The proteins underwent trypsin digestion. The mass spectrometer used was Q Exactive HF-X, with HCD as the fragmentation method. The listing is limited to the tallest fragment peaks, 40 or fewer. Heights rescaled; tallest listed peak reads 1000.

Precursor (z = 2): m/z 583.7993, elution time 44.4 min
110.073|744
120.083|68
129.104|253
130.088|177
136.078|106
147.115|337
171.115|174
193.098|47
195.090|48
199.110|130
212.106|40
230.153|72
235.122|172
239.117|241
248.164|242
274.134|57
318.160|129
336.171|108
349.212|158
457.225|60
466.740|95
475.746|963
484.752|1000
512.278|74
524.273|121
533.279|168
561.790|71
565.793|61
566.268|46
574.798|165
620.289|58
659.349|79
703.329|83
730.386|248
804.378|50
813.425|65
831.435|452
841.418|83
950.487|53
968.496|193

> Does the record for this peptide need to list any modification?
None to report.

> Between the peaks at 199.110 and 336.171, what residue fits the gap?
Measured gap 137.061 versus residue mass 137.059: a match to histidine (H).

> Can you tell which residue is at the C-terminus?
K, lysine.

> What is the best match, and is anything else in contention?
TPHTAFYTTK (0.90)

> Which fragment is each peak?
y1 +K at 147.115, y2 +T at 248.164, y3 +T at 349.212, y4 +Y at 512.278, y5 +F at 659.349, y6 +A at 730.386, y7 +T at 831.435, y8 +H at 968.496, y8²⁺ at 484.752, y9²⁺ +P at 533.279, b2 +TP at 199.110, b3 +H at 336.171, y1-H2O at 129.104, y1-NH3 at 130.088, y2-H2O at 230.153, y7-H2O at 813.425, y8-H2O at 950.487, y8-H2O²⁺ at 475.746, y9-H2O²⁺ at 524.273, b3-H2O at 318.160, a2 at 171.115, parent-H2O²⁺ at 574.798, internal-PH at 235.122, internal-HT at 239.117, internal-HTAF at 457.225, immonium H at 110.073, immonium F at 120.083, immonium Y at 136.078

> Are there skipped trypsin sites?
It has none.

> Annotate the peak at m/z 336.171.
The ion b3 accounts for m/z 336.171: the first 3 residues (TPH), charge 1+.